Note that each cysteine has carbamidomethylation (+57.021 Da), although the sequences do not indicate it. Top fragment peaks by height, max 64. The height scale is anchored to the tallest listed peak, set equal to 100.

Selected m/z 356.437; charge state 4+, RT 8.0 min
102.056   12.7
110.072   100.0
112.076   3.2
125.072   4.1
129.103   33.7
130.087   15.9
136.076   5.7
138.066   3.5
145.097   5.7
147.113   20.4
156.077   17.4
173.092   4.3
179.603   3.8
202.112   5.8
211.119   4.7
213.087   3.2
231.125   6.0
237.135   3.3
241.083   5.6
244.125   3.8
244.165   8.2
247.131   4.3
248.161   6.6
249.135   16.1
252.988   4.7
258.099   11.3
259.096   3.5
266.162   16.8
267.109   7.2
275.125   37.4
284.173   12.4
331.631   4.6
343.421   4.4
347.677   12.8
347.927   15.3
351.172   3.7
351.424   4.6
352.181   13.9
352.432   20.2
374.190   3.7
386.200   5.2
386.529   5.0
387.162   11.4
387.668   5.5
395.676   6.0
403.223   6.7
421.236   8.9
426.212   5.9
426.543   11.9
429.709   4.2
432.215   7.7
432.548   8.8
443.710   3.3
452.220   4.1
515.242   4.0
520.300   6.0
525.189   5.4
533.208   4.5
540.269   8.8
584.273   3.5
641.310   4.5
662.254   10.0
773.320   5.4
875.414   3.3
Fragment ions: {"147.113": "y1 +K", "284.173": "y2 +H", "421.236": "y3 +H", "211.119": "y3++", "520.300": "y4 +V", "386.529": "y9+++", "432.215": "y10+++ +H", "266.162": "b2 +KH", "403.223": "b3 +H", "202.112": "b3++", "395.676": "b6++ +EEE", "452.220": "b7++ +I", "426.212": "b10+++ +VHH", "129.103": "y1-H2O", "130.087": "y1-NH3", "249.135": "b2-NH3", "125.072": "b2-NH3++", "515.242": "b4-NH3", "773.320": "b6-NH3", "387.162": "b6-NH3++", "443.710": "b7-NH3++", "352.181": "precursor-NH3++++", "237.135": "int. VH", "247.131": "int. HH-CO", "267.109": "int. HE", "275.125": "int. HH", "533.208": "int. HHEE", "102.056": "E immonium", "110.072": "H immonium", "352.432": "precursor-NH3++++ iso1", "432.548": "y10+++ iso1"}
Ranked matches: {"KHHEEEIVHHK": "99%"}
PTMs: none
Calculated mass: 1421.7164 Da
Intensity explained: 67%
Bond coverage: 8 of 10
Source protein: ATPase inhibitor, mitochondrial (ATP5IF1, Q9UII2)
Taxon: Homo sapiens

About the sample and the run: Sample origin: Homo sapiens. Sample conditions: method: Q Exactive, LC-MS/MS. Cleaved with trypsin. The fragmentation method was HCD.